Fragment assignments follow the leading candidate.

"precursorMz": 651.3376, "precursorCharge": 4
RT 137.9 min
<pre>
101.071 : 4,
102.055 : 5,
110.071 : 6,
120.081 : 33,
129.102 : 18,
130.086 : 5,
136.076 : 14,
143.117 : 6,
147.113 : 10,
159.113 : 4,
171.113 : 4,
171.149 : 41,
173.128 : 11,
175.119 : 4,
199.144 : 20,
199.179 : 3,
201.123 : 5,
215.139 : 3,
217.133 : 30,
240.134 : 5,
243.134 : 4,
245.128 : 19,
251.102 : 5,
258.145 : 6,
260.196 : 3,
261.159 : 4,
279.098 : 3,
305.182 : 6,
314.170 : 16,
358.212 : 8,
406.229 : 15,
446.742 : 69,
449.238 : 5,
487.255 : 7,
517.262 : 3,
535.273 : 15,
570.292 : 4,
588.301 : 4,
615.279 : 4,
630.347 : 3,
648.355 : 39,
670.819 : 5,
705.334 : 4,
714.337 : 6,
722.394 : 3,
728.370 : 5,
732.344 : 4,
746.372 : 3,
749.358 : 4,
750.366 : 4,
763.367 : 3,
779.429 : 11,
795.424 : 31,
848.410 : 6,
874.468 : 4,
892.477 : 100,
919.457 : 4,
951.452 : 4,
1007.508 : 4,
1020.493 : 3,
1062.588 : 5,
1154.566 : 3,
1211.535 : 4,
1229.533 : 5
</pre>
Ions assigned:
* 102.055 = imm. E
* 120.081 = imm. F
* 129.102 = y1-H2O
* 130.086 = y1-NH3
* 136.076 = imm. Y
* 143.117 = LG-CO internal
* 147.113 = y1
* 171.113 = LG internal
* 171.149 = a2
* 199.144 = b2
* 201.123 = y2-NH3
* 215.139 = LE-CO internal
* 217.133 = PF-CO internal
* 240.134 = KE-H2O internal
* 243.134 = LE internal
* 245.128 = PF internal
* 251.102 = DY-CO internal
* 258.145 = KE internal
* 261.159 = FL internal
* 279.098 = DY internal
* 305.182 = y3
* 314.170 = b3
* 358.212 = IPF internal
* 406.229 = y4
* 446.742 = y8^2+
* 487.255 = PFLE internal
* 517.262 = y5-H2O
* 535.273 = y5
* 588.301 = PFLET internal
* 630.347 = y6-H2O
* 648.355 = y6
* 670.819 = b12^2+
* 705.334 = b13-H2O^2+
* 714.337 = b13^2+
* 750.366 = b7
* 795.424 = y7
* 874.468 = y8-H2O
* 892.477 = y8
* 1007.508 = b9
* 1062.588 = y10
* 1154.566 = b10
Possible peptides:
1. VVDYTTAKEFADSLGIPFLETSAK | very high, 99%
Modified residues: none
Formula: C119H184N26O39
Precursor mass error: -0.0 ppm
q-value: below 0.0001
Protein: Ras-related protein Rab-1A (Rab1a, P62821)
Residues: 133-156
Measured neutral mass: 2601.321 Da
Residues the ladder does not order: Y4-A7, K8-E9, A11-D12, G15-I16, S22-A23

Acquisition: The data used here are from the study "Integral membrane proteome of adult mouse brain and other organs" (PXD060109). Organism(s): Mus musculus. Experimental condition: genotype: wild type; material: forebrain; extract: integral membrane fraction (carbonate-extracted); time: adult. Protease for the digest: trypsin.